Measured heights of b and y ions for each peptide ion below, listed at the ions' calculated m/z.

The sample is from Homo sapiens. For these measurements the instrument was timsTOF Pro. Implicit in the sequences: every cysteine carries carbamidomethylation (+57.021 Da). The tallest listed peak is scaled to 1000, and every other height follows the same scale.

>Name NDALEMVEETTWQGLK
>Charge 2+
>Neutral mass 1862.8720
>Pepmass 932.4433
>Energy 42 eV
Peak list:
301.114,935 = b3
414.198,1000 = b4
543.241,710 = b5
674.281,907 = b6
732.404,682 = y6
962.494,710 = y8
1091.537,710 = y9
1321.646,542 = y11
//

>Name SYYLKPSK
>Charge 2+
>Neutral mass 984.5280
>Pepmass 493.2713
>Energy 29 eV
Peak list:
251.103,493 = b2
331.198,912 = y3
459.293,676 = y4
572.377,1000 = y5
735.440,640 = y6
898.503,427 = y7
//

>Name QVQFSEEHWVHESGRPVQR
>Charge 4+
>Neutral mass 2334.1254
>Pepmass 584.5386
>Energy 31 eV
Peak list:
228.134,542 = b2
400.230,717 = y7(2+)
464.752,645 = y8(2+)
499.299,578 = y4
533.281,626 = y9(2+)
582.815,614 = y10(2+)
586.262,542 = b9(2+)
675.855,723 = y11(2+)
704.326,506 = b11(2+)
744.384,1000 = y12(2+)
799.453,404 = y7
808.906,482 = y13(2+)
873.427,614 = y14(2+)
916.943,488 = y15(2+)
990.477,639 = y16(2+)
1065.555,512 = y9
//